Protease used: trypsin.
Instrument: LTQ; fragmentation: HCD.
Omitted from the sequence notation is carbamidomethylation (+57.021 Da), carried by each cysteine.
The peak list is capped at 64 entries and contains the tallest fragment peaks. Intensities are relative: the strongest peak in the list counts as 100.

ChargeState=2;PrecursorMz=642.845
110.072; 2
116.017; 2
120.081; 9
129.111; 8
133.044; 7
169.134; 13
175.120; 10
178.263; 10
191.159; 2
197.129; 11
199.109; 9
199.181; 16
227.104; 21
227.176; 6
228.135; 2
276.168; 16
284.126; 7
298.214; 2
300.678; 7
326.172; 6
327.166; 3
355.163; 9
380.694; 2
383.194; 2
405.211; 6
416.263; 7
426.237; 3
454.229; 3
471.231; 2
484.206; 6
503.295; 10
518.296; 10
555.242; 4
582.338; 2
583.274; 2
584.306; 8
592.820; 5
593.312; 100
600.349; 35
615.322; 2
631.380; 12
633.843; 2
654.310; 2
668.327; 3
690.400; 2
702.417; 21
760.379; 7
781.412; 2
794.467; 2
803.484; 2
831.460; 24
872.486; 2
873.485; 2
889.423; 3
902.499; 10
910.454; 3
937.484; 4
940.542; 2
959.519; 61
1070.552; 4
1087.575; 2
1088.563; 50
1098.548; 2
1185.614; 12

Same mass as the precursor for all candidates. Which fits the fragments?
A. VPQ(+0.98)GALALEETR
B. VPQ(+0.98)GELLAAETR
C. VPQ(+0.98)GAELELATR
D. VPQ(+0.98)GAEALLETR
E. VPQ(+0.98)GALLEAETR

D (VPQ(+0.98)GAEALLETR). A count of matched b and y ions gives 13 for A, 11 for B, 14 for C, 18 for D and 13 for E.

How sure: 99%
Peak identities: a2 169.13 | y1 175.12 | b2 197.13 | PQ(+0.98)-CO internal 199.11 | LL-CO internal 199.18 | PQ(+0.98) internal 227.10 | LL internal 227.18 | y2 276.17 | PQ(+0.98)G internal 284.13 | ALL internal 298.21 | b3 326.17 | PQ(+0.98)GA internal 355.16 | b4 383.19 | y3 405.21 | a5 426.24 | b5 454.23 | PQ(+0.98)GAE internal 484.21 | y4 518.30 | PQ(+0.98)GAEA internal 555.24 | b6 583.27 | y11-H2O²⁺ 584.31 | y11²⁺ 593.31 | y5 631.38 | prec-H2O²⁺ 633.84 | b7 654.31 | y6 702.42 | y7 831.46 | y8 902.50 | y9 959.52 | y10-H2O 1070.55 | y10 1088.56 | y11 1185.61